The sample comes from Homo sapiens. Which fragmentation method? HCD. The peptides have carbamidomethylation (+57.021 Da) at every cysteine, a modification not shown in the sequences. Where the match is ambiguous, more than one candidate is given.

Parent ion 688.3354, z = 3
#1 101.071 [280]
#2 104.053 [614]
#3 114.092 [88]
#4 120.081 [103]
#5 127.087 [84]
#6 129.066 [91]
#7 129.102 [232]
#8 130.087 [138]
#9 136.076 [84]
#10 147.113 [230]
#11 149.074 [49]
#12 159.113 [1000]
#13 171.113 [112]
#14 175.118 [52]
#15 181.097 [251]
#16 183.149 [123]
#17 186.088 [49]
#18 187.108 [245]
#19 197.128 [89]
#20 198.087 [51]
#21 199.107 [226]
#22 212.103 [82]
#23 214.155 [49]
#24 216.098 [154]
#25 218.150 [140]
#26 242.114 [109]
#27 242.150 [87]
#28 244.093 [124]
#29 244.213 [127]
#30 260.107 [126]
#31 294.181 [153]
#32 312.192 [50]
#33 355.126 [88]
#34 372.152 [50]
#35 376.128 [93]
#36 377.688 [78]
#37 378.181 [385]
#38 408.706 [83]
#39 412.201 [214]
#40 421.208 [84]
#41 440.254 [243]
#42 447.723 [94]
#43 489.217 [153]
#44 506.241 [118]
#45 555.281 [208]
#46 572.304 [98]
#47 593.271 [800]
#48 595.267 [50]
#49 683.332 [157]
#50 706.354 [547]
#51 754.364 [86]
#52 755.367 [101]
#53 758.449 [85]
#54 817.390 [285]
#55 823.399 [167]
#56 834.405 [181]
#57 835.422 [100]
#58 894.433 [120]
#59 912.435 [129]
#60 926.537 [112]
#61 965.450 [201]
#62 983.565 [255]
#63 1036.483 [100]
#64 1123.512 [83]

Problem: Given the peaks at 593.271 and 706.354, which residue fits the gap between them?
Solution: The residue matching the gap of 113.083 is leucine or isoleucine (L/I), residue mass 113.084.

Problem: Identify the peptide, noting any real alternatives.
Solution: SVPTIQDQASAMQLSQCAK
How sure: secure
Runners-up: n/a

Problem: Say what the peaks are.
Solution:
y_1+ 147.11
y_2+ 218.15
y_3+ 378.18
y_4+ 506.24
y_5+ 593.27
y_6+ 706.35
y_7+ 834.41
y_8+ 965.45
y_9+ 1036.48
y_10+ 1123.51
b_2+ 187.11
y_1-H2O+ 129.10
y_1-NH3+ 130.09
y_4-NH3+ 489.22
y_7-NH3+ 817.39
y_7-H2O++ 408.71
a_2+ 159.11
int. PT-CO 171.11
int. PT-H2O 181.10
int. VP 197.13
int. SQ-H2O 198.09
int. PT 199.11
int. IQ-CO 214.16
int. SQ 216.10
int. IQ 242.15
int. QD 244.09
int. MQ 260.11
int. PTI-H2O 294.18
int. PTI 312.19
int. QDQ 372.15
int. SQC 376.13
int. PTIQD 555.28
int. PTIQDQ 683.33
Imm-Q 101.07
Imm-M 104.05

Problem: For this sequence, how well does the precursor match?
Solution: Calculation gives m/z 688.3347, hence an error of +1.0 ppm.

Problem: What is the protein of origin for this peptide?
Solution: Talin-1 (TLN1, Q9Y490), residues 1007 to 1025.